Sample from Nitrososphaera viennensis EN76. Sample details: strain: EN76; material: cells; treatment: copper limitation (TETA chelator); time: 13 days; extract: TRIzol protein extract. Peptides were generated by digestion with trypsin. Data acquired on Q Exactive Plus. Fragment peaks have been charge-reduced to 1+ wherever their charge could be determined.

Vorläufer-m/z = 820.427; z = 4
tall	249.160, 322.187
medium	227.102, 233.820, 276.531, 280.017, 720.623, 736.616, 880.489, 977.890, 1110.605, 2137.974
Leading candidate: YLPEIDLEGDKISPEVLEQMVITTKDFR
Reliability: 60%
Neutral mass: 3277.679 Da
Assigned peaks: a2 249.160, y2 322.187, PE internal 227.102, y7 880.489, y9 1110.605